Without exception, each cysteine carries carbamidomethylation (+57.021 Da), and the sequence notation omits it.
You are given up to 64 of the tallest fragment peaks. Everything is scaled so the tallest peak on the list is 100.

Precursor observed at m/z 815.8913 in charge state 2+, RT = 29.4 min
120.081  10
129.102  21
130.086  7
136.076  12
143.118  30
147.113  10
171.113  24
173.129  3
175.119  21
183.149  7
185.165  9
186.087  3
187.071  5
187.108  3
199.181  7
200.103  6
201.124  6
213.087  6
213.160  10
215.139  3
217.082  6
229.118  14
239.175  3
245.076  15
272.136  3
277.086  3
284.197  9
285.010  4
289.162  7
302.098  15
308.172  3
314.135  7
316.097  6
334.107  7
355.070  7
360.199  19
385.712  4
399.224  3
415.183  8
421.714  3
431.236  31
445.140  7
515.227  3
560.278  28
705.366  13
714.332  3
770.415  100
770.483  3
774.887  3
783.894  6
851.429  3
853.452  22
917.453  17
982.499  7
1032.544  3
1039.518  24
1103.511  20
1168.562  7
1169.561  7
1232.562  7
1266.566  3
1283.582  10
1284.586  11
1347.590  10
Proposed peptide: GLIDEGEM[Oxidation]PIEAANR
How sure: 0.99
Competing matches: none found
Modified residues: oxidation on M8 | Molecular formula: C67H111N19O26S | Calculated mass: 1629.7668 Da | Precursor error: +0.7 ppm | Cleavages seen: 11 of 14 | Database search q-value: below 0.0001 | Protein's organism: Aliivibrio salmonicida
Fragment matches: 143.118 a2 | 171.113 b2 | 175.119 y1 | 186.087 AN internal | 187.071 EG internal | 201.124 ID-28 internal | 217.082 DE-28 internal | 229.118 ID internal | 245.076 DE internal | 272.136 y2-17 | 277.086 EM[Oxidation] internal | 284.197 b3 | 289.162 y2 | 302.098 DEG internal | 316.097 GEM[Oxidation]-18 internal | 334.107 GEM[Oxidation] internal | 360.199 y3 | 385.712 y7^2 | 399.224 b4 | 415.183 IDEG internal | 431.236 y4 | 560.278 y5 | 714.332 b7 | 770.415 y7 | 783.894 p-64^2 | 853.452 y8-64 | 917.453 y8 | 982.499 y9-64 | 1039.518 y10-64 | 1103.511 y10 | 1168.562 y11-64 | 1169.561 y11-64 isotope | 1232.562 y11 | 1283.582 y12-64 | 1284.586 y12-64 isotope | 1347.590 y12

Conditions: Sample from Aliivibrio salmonicida LFI1238. Experimental condition: strain: LFI1238; medium: minimal medium with 1% beta-chitin as sole carbon source; time: mid-exponential phase. Digestion: trypsin. Run on Q Exactive, fragmented with HCD.